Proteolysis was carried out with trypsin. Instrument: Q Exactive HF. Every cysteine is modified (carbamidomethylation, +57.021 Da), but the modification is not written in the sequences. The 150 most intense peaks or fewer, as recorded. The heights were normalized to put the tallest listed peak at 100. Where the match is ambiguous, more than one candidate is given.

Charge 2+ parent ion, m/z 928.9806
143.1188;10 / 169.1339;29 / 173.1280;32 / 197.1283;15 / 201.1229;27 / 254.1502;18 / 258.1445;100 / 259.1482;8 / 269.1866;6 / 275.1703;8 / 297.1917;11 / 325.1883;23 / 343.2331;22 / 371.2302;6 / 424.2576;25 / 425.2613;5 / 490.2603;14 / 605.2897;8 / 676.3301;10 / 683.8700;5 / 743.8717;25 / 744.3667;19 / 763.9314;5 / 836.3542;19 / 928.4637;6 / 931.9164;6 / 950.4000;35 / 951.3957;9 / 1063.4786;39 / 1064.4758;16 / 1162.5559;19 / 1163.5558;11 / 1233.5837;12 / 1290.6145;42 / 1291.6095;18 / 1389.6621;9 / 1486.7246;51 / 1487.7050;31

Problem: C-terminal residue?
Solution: Lysine, K.

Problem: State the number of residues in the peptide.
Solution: A total of 19 residues.

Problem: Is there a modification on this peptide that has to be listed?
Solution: Nope.

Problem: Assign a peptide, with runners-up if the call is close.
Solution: SLGLPVGAVINCADNTGAK 99%

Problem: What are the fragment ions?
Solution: 275.1703: y3; 490.2603: y5; 605.2897: y6; 676.3301: y7; 836.3542: y8; 950.4000: y9; 1063.4786: y10; 1162.5559: y11; 1233.5837: y12; 1290.6145: y13; 1389.6621: y14; 1486.7246: y15; 743.8717: y15(2+); 201.1229: b2; 258.1445: b3; 371.2302: b4; 173.1280: a2; 343.2331: a4; 169.1339: int. PV-CO; 197.1283: int. PV; 254.1502: int. PVG; 325.1883: int. PVGA; 424.2576: int. PVGAV; 259.1482: b3 iso1; 425.2613: int. PVGAV iso1; 744.3667: y15(2+) iso1; 951.3957: y9 iso1; 1064.4758: y10 iso1; 1163.5558: y11 iso1; 1291.6095: y13 iso1

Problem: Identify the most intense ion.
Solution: m/z 258.1445 is labelled b3, which refers to the first 3 residues (SLG), charge 1+.